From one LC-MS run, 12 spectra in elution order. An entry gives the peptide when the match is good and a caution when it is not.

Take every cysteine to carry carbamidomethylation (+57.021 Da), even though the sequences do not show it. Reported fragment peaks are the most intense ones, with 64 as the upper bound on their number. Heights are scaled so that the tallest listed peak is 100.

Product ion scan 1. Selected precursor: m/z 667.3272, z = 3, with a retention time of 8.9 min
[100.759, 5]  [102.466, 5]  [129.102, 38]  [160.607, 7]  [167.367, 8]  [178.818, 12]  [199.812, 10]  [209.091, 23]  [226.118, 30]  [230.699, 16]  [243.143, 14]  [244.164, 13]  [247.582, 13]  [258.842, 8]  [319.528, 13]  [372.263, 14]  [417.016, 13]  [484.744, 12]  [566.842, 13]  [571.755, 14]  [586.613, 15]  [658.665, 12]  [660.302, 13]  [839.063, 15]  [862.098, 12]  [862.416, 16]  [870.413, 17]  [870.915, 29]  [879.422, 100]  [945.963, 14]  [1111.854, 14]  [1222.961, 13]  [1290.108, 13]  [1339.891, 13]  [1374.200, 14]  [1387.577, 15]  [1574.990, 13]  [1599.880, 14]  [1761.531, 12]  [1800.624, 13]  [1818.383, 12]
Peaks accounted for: 244.164 = y2 +PK, 372.263 = y3 +K, 879.422 = y16^2+, 586.613 = y16^3+, 243.143 = b2 +NK, 129.102 = y1-18, 870.413 = y16-18^2+, 870.915 = y16-17^2+, 226.118 = b2-17
Peptide call: NKPQENGQDDTSKADKPK
Confidence: possible
Competing matches: n/a

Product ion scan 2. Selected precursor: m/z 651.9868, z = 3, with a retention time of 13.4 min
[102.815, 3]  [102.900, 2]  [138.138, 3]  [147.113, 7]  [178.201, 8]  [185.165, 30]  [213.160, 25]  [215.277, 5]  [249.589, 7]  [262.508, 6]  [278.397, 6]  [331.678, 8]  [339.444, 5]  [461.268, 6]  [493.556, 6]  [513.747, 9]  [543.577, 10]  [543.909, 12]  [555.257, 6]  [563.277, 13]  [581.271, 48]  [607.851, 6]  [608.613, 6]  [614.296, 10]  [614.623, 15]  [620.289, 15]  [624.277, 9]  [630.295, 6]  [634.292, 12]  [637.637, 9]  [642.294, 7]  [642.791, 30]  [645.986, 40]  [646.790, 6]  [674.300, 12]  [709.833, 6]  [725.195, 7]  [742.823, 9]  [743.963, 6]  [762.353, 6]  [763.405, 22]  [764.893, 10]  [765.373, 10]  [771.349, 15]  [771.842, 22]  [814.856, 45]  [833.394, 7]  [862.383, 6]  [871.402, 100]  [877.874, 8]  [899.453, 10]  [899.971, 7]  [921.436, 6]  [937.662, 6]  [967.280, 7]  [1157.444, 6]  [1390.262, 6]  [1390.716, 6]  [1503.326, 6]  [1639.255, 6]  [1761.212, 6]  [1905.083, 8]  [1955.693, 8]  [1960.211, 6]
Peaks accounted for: 563.277 = y5, 331.678 = y6^2+ +V, 555.257 = y10^2+, 674.300 = y12^2+ +TH, 742.823 = y13^2+ +H, 771.349 = y14^2+ +G, 814.856 = y15^2+ +S, 543.577 = y15^3+, 871.402 = y16^2+ +L, 581.271 = y16^3+, 213.160 = b2 +LV, 833.394 = b15^2+, 862.383 = y16-18^2+, 185.165 = a2, 645.986 = prec-18^3+, 543.909 = y15^3+ isotope
Peptide call: LVLSGHTHSACEVHHGGR
Confidence: confident
Competing matches: n/a

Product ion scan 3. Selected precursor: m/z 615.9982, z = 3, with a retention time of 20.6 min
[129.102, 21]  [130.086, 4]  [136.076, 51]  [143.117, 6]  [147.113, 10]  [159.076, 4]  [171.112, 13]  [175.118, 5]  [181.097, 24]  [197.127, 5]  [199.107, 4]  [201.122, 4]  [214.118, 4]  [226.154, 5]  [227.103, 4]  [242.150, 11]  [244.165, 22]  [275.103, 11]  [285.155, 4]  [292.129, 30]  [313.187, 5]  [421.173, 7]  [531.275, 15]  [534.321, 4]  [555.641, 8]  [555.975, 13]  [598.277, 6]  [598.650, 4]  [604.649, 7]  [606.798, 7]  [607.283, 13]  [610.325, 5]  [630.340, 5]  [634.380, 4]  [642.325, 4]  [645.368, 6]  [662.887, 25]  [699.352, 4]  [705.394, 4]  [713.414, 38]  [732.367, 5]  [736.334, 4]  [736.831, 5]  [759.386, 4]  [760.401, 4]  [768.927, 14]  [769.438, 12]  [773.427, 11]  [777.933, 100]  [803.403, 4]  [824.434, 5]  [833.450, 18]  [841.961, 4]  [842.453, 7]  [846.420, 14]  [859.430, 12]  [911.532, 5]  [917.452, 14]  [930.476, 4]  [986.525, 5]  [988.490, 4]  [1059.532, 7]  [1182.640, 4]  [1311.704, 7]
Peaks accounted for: 147.113 = y1 +K, 244.165 = y2 +P, 911.532 = y10, 534.321 = y11^2+ +R, 634.380 = y13^2+ +SI, 662.887 = y14^2+ +G, 713.414 = y15^2+ +T, 777.933 = y16^2+ +E, 841.961 = y17^2+ +Q, 292.129 = b2 +YQ, 421.173 = b3 +E, 129.102 = y1-18, 130.086 = y1-17, 226.154 = y2-18, 768.927 = y16-18^2+, 833.450 = y17-17^2+, 275.103 = b2-17, 917.452 = b8-18, 610.325 = prec-17^3+, 143.117 = internal-IG-28, 159.076 = internal-TG, 171.112 = internal-IG, 201.122 = internal-SI, 242.150 = internal-GAI, 313.187 = internal-SKP, 136.076 = imm(Y)
Peptide call: YQETGSIRPGAIGGSKPK
Confidence: confident
Competing matches: n/a

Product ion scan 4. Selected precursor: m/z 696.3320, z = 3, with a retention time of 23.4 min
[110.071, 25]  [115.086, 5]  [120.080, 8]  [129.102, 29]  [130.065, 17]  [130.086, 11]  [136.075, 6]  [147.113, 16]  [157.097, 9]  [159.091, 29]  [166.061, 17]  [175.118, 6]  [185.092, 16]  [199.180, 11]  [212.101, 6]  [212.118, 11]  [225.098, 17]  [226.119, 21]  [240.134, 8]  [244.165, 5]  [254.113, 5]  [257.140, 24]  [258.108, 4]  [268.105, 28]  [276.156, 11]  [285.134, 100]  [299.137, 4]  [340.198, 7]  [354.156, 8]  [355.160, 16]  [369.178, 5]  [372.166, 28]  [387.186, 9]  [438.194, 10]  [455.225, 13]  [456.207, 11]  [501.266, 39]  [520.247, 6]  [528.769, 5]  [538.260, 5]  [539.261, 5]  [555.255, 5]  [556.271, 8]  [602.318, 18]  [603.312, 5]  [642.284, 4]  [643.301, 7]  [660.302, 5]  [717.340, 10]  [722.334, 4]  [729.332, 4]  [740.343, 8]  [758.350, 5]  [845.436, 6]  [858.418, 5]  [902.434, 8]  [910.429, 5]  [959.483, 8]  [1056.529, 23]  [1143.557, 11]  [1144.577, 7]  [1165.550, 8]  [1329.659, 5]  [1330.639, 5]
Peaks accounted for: 147.113 = y1 +K, 276.156 = y2 +E, 501.266 = y4 +PQ, 602.318 = y5 +T, 717.340 = y6 +D, 845.436 = y7 +K, 959.483 = y8 +N, 1056.529 = y9 +P, 528.769 = y9^2+, 1143.557 = y10 +S, 858.418 = y15^2+, 285.134 = b2 +FH, 372.166 = b3 +S, 758.350 = b7, 129.102 = y1-18, 130.086 = y1-17, 387.186 = y3-17, 354.156 = b3-18, 740.343 = b7-18, 257.140 = a2, 157.097 = internal-SP-28, 185.092 = internal-SP, 212.101 = internal-PN, 225.098 = internal-HS, 226.119 = internal-PQ, 258.108 = internal-QE, 299.137 = internal-SPN, 340.198 = internal-PNK, 355.160 = internal-PQE, 455.225 = internal-PNKD, 456.207 = internal-TPQE, 556.271 = internal-PNKDT, 660.302 = internal-PSTTWS, 110.071 = imm(H), 120.080 = imm(F), 159.091 = imm(W)
Peptide call: FHSPSTTWSPNKDTPQEK
Confidence: confident
Competing matches: n/a

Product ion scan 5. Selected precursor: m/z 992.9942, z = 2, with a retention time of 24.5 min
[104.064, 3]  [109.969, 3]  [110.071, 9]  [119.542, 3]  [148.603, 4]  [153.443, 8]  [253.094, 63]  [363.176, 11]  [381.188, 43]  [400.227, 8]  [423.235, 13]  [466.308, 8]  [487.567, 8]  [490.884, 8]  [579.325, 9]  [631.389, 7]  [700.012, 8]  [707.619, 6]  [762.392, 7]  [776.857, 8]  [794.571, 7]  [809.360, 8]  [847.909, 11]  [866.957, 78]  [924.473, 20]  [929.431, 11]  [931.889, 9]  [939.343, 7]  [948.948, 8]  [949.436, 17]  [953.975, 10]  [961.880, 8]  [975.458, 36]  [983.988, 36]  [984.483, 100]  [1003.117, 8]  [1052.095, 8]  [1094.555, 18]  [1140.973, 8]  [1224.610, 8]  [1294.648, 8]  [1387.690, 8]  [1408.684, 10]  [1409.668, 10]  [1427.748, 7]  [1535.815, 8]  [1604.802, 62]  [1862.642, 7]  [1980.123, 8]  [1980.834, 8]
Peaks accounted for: 423.235 = y3 +FTR, 579.325 = y5 +GV, 1094.555 = y10, 1294.648 = y12 +AE, 1408.684 = y13 +N, 1604.802 = y15 +PV, 866.957 = y16^2+ +K, 924.473 = y17^2+ +D, 253.094 = b2 +HD, 381.188 = b3 +K, 762.392 = b7, 363.176 = b3-18, 983.988 = prec-18^2+, 984.483 = prec-17^2+, 110.071 = imm(H)
Peptide call: HDKPVNAESQNSVGVFTR
Confidence: confident
Competing matches: n/a

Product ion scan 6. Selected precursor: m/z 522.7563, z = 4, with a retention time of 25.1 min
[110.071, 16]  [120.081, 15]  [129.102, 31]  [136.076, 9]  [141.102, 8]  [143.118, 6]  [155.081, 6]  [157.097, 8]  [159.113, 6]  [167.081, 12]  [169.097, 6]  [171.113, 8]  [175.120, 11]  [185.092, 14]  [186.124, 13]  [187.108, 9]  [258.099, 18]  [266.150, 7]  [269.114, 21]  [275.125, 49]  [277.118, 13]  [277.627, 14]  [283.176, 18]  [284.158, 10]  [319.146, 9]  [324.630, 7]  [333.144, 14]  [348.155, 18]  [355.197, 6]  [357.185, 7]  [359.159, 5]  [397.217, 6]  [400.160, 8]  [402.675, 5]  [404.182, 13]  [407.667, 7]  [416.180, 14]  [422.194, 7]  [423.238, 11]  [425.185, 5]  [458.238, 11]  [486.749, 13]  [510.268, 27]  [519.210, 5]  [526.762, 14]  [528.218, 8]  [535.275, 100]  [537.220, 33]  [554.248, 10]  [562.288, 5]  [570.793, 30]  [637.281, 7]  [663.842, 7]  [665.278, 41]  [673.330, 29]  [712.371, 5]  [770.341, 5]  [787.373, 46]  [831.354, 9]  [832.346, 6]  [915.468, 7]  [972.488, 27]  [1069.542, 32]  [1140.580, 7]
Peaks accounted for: 175.120 = y1 +R, 423.238 = y3 +FT, 510.268 = y4 +S, 673.330 = y5 +Y, 787.373 = y6 +N, 915.468 = y7 +K, 458.238 = y7^2+, 972.488 = y8 +G, 486.749 = y8^2+, 1069.542 = y9 +P, 535.275 = y9^2+, 357.185 = y9^3+, 1140.580 = y10 +A, 570.793 = y10^2+, 663.842 = y12^2+ +SV, 712.371 = y13^2+ +P, 275.125 = b2 +HH, 422.194 = b3 +F, 537.220 = b4 +D, 269.114 = b4^2+, 665.278 = b5 +Q, 333.144 = b5^2+, 425.185 = b7^2+ +PS, 770.341 = y6-17, 526.762 = y9-17^2+, 404.182 = b3-18, 519.210 = b4-18, 324.630 = b5-17^2+, 831.354 = b7-18, 416.180 = b7-18^2+, 637.281 = a5, 141.102 = internal-AP-28, 143.118 = internal-VA-28, 155.081 = internal-PG, 157.097 = internal-PS-28, 159.113 = internal-SV-28, 167.081 = internal-PS-18, 169.097 = internal-AP, 171.113 = internal-VA, 185.092 = internal-PS, 186.124 = internal-GK, 187.108 = internal-SV, 266.150 = internal-PSV-18, 283.176 = internal-PGK, 284.158 = internal-PSV, 355.197 = internal-PSVA, 397.217 = internal-PGKN, 400.160 = internal-HFD, 528.218 = internal-HFDQ, 110.071 = imm(H), 120.081 = imm(F), 136.076 = imm(Y)
Peptide call: HHFDQPSVAPGKNYSFTR
Confidence: confident
Competing matches: n/a

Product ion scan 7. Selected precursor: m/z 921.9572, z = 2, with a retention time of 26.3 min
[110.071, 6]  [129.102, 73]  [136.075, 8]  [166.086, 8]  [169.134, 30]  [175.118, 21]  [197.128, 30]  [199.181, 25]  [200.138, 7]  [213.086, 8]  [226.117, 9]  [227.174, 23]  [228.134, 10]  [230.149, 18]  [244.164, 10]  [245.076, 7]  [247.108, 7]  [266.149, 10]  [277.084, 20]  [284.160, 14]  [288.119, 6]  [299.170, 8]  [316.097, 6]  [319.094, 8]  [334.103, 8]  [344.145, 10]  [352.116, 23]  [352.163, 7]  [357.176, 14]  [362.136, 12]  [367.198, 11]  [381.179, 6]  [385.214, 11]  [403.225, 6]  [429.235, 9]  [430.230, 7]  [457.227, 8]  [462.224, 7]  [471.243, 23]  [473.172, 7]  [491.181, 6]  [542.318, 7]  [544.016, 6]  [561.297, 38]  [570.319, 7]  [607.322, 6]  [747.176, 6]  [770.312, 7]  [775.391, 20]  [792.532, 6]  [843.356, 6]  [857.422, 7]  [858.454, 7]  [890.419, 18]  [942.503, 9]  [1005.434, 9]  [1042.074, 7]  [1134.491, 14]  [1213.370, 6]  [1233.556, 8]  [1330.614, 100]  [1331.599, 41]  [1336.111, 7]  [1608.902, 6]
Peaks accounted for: 175.118 = y1 +R, 462.224 = y4 +ASE, 561.297 = y5 +V, 775.391 = y7 +VD, 890.419 = y8 +D, 1005.434 = y9 +D, 1134.491 = y10 +E, 1233.556 = y11 +V, 1330.614 = y12 +P, 197.128 = b2 +PV, 284.160 = b3 +S, 266.149 = b3-18, 367.198 = b4-18, 169.134 = a2, 288.119 = internal-ASE, 344.145 = internal-VED
Peptide call: PVSTKPVEDDVDVASER
Confidence: confident
Competing matches: n/a

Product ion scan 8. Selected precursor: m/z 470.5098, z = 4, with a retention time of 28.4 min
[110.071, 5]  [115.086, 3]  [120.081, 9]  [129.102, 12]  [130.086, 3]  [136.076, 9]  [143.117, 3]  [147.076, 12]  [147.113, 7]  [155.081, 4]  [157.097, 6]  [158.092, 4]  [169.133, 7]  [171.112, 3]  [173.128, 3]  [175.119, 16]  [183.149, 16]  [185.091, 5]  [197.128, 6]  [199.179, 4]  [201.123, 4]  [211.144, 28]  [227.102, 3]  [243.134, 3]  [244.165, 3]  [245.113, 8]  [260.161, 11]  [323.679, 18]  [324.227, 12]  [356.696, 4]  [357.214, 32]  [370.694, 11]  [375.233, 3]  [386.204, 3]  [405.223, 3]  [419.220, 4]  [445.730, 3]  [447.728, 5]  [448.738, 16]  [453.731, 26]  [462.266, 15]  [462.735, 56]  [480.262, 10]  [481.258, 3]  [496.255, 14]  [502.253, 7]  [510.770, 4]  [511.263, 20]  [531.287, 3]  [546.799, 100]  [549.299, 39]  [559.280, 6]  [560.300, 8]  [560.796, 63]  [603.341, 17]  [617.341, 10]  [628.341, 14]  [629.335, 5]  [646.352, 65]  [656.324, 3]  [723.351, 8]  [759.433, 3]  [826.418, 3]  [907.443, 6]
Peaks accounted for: 175.119 = y1 +R, 375.233 = y3 +SL, 462.266 = y4 +S, 549.299 = y5 +S, 646.352 = y6 +P, 323.679 = y6^2+, 759.433 = y7 +L, 243.134 = b4^2+, 370.694 = b7^2+ +SPA, 419.220 = b8^2+ +P, 462.735 = b9^2+ +S, 511.263 = b10^2+ +P, 560.796 = b11^2+ +V, 617.341 = b12^2+ +L, 158.092 = y1-17, 628.341 = y6-18, 723.351 = b7-17, 907.443 = b9-17, 453.731 = b9-18^2+, 502.253 = b10-18^2+, 157.097 = internal-SP-28, 169.133 = internal-PV-28, 173.128 = internal-SL-28, 183.149 = internal-LP-28, 185.091 = internal-SP, 197.128 = internal-PV, 201.123 = internal-SL, 211.144 = internal-LP
Peptide call: GRDRSPAPSPVLPSSSLR
Confidence: confident
Competing matches: n/a

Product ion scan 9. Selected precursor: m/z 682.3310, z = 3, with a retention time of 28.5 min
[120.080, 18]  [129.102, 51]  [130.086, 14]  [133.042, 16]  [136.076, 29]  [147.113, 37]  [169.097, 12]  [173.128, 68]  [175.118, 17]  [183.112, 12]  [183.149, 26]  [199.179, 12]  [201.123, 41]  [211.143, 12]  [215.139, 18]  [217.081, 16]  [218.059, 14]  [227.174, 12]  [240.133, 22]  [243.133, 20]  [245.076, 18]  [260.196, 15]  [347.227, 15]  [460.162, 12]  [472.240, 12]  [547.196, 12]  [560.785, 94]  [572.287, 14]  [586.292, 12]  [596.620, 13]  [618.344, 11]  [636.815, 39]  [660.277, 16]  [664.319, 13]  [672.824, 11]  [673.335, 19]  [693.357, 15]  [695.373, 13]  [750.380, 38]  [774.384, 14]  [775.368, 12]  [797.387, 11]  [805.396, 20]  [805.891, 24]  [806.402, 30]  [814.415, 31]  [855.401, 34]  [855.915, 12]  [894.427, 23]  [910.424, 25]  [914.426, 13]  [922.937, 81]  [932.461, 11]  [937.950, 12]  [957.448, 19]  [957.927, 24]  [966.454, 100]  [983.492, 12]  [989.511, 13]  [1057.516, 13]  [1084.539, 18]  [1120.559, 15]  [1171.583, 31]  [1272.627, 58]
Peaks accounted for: 147.113 = y1 +K, 260.196 = y2 +L, 347.227 = y3 +S, 695.373 = y6 +NFS, 855.401 = y7 +C, 983.492 = y8 +K, 1084.539 = y9 +T, 1171.583 = y10 +S, 586.292 = y10^2+, 1272.627 = y11 +T, 636.815 = y11^2+, 693.357 = y12^2+ +I, 750.380 = y13^2+ +N, 814.415 = y14^2+ +Q, 894.427 = y15^2+ +C, 596.620 = y15^3+, 922.937 = y16^2+ +G, 966.454 = y17^2+ +S, 201.123 = b2 +LS, 660.277 = b6, 129.102 = y1-18, 130.086 = y1-17, 805.396 = y14-18^2+, 805.891 = y14-17^2+, 914.426 = y16-17^2+, 957.448 = y17-18^2+, 957.927 = y17-17^2+, 183.112 = b2-18, 240.133 = b3-18, 173.128 = a2, 215.139 = internal-IT, 218.059 = internal-GC, 460.162 = internal-GCQN, 120.080 = imm(F), 133.042 = imm(C(cam))
Peptide call: LSGCQNITSTKCNFSSLK
Confidence: confident
Competing matches: n/a

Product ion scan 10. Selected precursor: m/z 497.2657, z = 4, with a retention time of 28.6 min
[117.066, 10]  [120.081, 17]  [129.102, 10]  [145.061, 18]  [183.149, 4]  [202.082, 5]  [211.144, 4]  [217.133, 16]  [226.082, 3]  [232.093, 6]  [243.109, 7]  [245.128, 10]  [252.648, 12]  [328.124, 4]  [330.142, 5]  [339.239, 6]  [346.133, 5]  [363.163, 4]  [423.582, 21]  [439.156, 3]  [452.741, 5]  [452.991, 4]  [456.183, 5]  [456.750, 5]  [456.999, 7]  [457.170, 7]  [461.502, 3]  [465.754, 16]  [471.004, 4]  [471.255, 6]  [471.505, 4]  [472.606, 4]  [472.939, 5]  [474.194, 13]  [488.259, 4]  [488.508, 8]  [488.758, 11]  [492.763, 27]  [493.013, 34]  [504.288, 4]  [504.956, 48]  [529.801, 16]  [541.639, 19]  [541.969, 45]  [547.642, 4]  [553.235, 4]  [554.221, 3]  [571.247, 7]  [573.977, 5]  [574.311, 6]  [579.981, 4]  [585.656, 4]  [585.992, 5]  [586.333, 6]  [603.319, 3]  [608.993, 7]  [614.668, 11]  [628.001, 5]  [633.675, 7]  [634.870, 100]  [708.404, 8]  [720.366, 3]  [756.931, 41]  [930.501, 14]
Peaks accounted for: 504.288 = y4, 252.648 = y4^2+, 720.366 = y6 +SE, 930.501 = y8 +PL, 465.754 = y8^2+, 529.801 = y9^2+ +K, 634.870 = y11^2+ +PI, 423.582 = y11^3+, 708.404 = y12^2+ +F, 472.606 = y12^3+, 756.931 = y13^2+ +P, 504.956 = y13^3+, 547.642 = y14^3+ +Q, 585.656 = y15^3+ +N, 614.668 = y16^3+ +S, 633.675 = y17^3+ +G, 145.061 = b2 +SG, 232.093 = b3 +S, 346.133 = b4 +N, 474.194 = b5 +Q, 571.247 = b6 +P, 456.750 = y8-18^2+, 328.124 = b4-18, 456.183 = b5-18, 457.170 = b5-17, 553.235 = b6-18, 554.221 = b6-17, 117.066 = a2, 492.763 = prec-18^4+, 493.013 = prec-17^4+, 183.149 = internal-PI-28, 202.082 = internal-SN, 211.144 = internal-PI, 217.133 = internal-PF-28, 243.109 = internal-NQ, 245.128 = internal-PF, 330.142 = internal-SNQ, 339.239 = internal-PIK, 120.081 = imm(F), 472.939 = y12^3+ isotope, 585.992 = y15^3+ isotope
Peptide call: SGSNQPFPIKPLSESKNR
Confidence: confident
Competing matches: n/a

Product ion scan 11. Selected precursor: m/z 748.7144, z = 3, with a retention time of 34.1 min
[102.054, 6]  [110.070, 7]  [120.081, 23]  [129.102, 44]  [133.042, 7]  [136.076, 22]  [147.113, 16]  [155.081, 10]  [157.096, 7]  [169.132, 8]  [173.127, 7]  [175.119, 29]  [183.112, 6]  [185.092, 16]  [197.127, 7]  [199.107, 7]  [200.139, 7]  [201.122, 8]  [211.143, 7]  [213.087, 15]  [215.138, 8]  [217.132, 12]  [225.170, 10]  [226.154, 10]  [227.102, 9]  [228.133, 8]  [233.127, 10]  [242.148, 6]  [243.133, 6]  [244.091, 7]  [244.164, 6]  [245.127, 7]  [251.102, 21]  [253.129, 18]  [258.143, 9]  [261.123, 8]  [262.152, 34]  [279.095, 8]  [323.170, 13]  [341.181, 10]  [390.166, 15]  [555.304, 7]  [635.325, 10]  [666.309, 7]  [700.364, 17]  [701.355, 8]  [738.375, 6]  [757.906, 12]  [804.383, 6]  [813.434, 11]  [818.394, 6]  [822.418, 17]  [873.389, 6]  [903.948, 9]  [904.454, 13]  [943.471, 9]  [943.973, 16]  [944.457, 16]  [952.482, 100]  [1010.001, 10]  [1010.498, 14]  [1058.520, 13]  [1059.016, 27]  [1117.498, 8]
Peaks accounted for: 175.119 = y1 +R, 262.152 = y2 +S, 738.375 = y6, 555.304 = y9^2+ +KSR, 701.355 = y11^2+ +YE, 757.906 = y12^2+ +L, 822.418 = y13^2+ +E, 903.948 = y14^2+ +Y, 952.482 = y15^2+ +P, 635.325 = y15^3+, 1010.001 = y16^2+ +D, 1058.520 = y17^2+ +P, 226.154 = b2 +KP, 341.181 = b3 +D, 245.127 = y2-17, 943.471 = y15-18^2+, 943.973 = y15-17^2+, 323.170 = b3-18, 1117.498 = b9-18, 185.092 = internal-PD-28, 213.087 = internal-PD, 215.138 = internal-EL-28, 233.127 = internal-PY-28, 243.133 = internal-EL, 258.143 = internal-EK, 261.123 = internal-PY, 390.166 = internal-PYE, 666.309 = internal-PYELY, 102.054 = imm(E), 136.076 = imm(Y), 904.454 = y14^2+ isotope, 1010.498 = y16^2+ isotope, 1059.016 = y17^2+ isotope
Peptide call: KPDPYELYEKSRAIYESR
Confidence: confident
Competing matches: n/a

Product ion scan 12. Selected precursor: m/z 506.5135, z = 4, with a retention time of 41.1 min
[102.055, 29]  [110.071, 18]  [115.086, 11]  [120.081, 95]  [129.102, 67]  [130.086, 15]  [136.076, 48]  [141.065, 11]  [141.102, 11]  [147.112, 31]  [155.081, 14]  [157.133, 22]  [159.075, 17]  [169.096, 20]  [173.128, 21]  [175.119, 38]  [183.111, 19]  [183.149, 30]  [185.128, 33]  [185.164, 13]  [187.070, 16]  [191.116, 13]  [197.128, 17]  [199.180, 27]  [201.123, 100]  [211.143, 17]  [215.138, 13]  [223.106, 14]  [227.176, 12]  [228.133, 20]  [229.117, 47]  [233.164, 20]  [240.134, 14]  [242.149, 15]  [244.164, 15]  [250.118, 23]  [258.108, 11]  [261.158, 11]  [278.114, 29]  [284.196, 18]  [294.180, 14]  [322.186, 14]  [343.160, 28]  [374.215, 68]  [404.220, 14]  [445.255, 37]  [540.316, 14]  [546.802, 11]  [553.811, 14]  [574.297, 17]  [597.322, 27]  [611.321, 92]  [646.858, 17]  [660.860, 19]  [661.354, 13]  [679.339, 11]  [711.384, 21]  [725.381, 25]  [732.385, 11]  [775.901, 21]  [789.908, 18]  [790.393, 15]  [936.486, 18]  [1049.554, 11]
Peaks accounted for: 175.119 = y1 +R, 374.215 = y4 +GAA, 445.255 = y5 +A, 574.297 = y6 +E, 229.117 = b2 +DL, 546.802 = b9^2+, 611.321 = b10^2+ +E, 660.860 = b11^2+ +V, 725.381 = b12^2+ +E, 789.908 = b13^2+ +E, 343.160 = y7-18^2+, 201.123 = a2, 258.108 = internal-EAG, 102.055 = imm(E), 120.081 = imm(F)
Peptide call: DLRFLSRGFEVEEAGAAR
Confidence: probable
Competing matches: n/a

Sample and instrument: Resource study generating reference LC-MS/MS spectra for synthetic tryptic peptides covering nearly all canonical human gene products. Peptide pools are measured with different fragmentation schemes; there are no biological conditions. The sample: run type: standard. The fragmentation method was HCD. Origin: chemical peptide synthesis.